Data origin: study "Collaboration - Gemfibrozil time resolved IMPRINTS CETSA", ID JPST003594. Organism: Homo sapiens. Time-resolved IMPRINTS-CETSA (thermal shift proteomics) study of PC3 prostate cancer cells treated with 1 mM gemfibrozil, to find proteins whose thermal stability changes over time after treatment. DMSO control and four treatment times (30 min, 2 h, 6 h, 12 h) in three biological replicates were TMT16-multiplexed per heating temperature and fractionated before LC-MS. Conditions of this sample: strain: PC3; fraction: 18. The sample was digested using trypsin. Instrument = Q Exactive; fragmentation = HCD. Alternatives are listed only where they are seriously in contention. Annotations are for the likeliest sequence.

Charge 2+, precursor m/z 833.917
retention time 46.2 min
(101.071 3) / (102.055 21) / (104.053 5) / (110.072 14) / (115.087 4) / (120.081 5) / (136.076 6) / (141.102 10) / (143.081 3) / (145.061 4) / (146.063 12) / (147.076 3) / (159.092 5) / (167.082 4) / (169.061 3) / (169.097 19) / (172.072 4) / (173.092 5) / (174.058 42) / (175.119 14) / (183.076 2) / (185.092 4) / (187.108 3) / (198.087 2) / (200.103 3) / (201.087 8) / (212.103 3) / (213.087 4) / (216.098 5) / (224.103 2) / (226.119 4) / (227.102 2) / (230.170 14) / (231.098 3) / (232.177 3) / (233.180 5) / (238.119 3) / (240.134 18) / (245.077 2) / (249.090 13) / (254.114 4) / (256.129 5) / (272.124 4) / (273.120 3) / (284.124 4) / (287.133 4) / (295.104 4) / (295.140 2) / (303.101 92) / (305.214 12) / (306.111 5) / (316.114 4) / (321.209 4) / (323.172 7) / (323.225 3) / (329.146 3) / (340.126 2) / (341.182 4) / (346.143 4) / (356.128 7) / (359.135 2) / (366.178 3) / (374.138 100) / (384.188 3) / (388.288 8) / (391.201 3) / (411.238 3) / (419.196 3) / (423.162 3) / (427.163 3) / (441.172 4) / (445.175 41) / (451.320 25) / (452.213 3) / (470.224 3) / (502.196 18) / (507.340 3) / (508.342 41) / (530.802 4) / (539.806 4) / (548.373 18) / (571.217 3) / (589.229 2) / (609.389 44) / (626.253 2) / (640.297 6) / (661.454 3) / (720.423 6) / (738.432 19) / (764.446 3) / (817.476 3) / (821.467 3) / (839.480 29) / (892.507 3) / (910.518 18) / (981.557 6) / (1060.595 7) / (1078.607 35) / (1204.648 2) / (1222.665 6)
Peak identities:
  451.320 y1
  508.342 y2
  609.389 y3
  738.432 y4
  839.480 y5
  910.518 y6
  981.557 y7
  1078.607 y8
  539.806 y8++
  1222.665 y10
  174.058 b1
  303.101 b2
  374.138 b3
  445.175 b4
  502.196 b5
  589.229 b6
  720.423 y4-H2O
  821.467 y5-H2O
  892.507 y6-H2O
  1060.595 y8-H2O
  530.802 y8-H2O++
  1204.648 y10-H2O
  356.128 b3-H2O
  427.163 b4-H2O
  571.217 b6-H2O
  146.063 a1
  346.143 a3
  115.087 int(AA-CO)
  141.102 int(PA-CO)
  143.081 int(AA)
  145.061 int(GS)
  167.082 int(SP-H2O)
  169.097 int(PA)
  173.092 int(AT)
  183.076 int(EA-H2O)
  185.092 int(SP)
  198.087 int(AGS-H2O)
  200.103 int(AAG)
  201.087 int(EA)
  213.087 int(TE-H2O)
  216.098 int(AGS)
  231.098 int(TE)
  238.119 int(SPA-H2O)
  240.134 int(PAA)
  254.114 int(EAA-H2O)
  256.129 int(SPA)
  272.124 int(EAA)
  287.133 int(AAGS)
  329.146 int(EAAG)
  341.182 int(PAAT)
  470.224 int(PAATE)
  102.055 imm(E)
  104.053 imm(M)
  305.214 intact tag
ID: (ac)-MEAAGSPAATETGK(tmtpro)
Est. probability: 0.99
PTMs: acetylation on the N-terminus and a TMTpro tag on K14; Formula: C63[13C]7H116N16[15N]2O26S; Monoisotopic mass: 1665.8204 Da; Intensity explained: 77%; Bonds covered: 13 of 13; From protein: Partner of Y14 and mago (PYM1, Q9BRP8); Position in protein: 1-14; Measured neutral mass: 1665.819 Da; Order not shown by the fragments: none